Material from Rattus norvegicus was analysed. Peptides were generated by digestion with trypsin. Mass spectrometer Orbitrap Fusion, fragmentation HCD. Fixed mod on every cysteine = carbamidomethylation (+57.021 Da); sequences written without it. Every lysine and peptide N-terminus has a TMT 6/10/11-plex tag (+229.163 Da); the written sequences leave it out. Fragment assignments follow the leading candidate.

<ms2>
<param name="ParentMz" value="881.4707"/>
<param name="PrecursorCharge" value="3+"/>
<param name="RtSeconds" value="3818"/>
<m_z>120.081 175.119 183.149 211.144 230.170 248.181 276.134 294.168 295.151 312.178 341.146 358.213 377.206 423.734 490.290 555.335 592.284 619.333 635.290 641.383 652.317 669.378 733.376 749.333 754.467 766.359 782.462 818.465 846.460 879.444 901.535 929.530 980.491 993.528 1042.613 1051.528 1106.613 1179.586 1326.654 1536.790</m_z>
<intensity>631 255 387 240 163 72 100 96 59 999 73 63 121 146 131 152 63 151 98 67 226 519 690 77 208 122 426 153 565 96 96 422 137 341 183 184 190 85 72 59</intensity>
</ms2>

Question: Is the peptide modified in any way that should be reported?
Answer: Yes, it is modified: oxidation on M1.

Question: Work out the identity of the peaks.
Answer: 120.081 immonium F | 175.119 y1 | 183.149 internal LP-CO | 211.144 internal LP | 230.170 tag ion | 276.134 internal FQ | 294.168 y2-H2O | 295.151 y2-NH3 | 312.178 y2 | 341.146 internal PQD | 358.213 internal FLP | 377.206 b1 | 490.290 b2 | 555.335 b3-CH4SO | 619.333 b3 | 635.290 y5-NH3 | 652.317 y5 | 669.378 b4-CH4SO | 733.376 b4 | 749.333 y6-NH3 | 766.359 y6 | 782.462 b5-CH4SO | 818.465 a5 | 846.460 b5 | 879.444 y7 | 929.530 b6-CH4SO | 980.491 y8 | 993.528 b6 | 1042.613 b7-CH4SO | 1051.528 y9 | 1106.613 b7 | 1179.586 y10 | 1326.654 y11 | 1536.790 y13

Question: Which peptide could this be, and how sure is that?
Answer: M[Oxidation]LENIFLPLFQATINPQDHR (0.99)

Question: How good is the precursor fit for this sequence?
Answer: Calculated m/z: 881.4703; error: +0.5 ppm.